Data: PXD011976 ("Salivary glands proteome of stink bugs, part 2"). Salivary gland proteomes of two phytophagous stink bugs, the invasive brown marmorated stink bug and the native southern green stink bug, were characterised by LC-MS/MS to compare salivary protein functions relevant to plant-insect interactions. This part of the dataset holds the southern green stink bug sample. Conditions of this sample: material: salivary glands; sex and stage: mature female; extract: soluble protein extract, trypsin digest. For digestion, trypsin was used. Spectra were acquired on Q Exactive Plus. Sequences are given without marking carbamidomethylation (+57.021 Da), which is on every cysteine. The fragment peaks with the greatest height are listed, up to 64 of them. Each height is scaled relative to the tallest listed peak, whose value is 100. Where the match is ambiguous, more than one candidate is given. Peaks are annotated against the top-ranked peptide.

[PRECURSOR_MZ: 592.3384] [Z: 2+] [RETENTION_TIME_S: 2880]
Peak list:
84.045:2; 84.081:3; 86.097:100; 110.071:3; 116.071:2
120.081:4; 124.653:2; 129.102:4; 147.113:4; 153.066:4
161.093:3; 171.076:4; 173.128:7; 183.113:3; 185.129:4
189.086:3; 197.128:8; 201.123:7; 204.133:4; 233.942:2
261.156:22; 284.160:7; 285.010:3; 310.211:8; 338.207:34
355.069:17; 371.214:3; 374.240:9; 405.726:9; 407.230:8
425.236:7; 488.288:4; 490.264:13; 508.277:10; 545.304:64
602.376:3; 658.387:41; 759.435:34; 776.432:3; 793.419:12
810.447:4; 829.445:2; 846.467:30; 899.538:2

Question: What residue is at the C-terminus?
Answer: K, that is, lysine.

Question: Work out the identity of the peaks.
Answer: y1 = 147.113, y2 = 204.133, y3 = 261.156, y4 = 374.240, y5 = 488.288, y6 = 545.304, y7 = 658.387, y8 = 759.435, y9 = 846.467, b3 = 338.207, b4 = 425.236, y1-18 = 129.102, y8-18(2+) = 371.214, y9-17 = 829.445, b4-18 = 407.230, b5-18 = 508.277, a1 = 84.045, a2 = 197.128, a3 = 310.211, int(ST-28) = 161.093, int(ST-18) = 171.076, int(LS-28) = 173.128, int(LS-18) = 183.113, int(ST) = 189.086, int(LS) = 201.123, immonium K-17 = 84.081, immonium L/I = 86.097

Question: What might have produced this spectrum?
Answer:
  (pyro)-QLLSTLGNLGGK [0.99]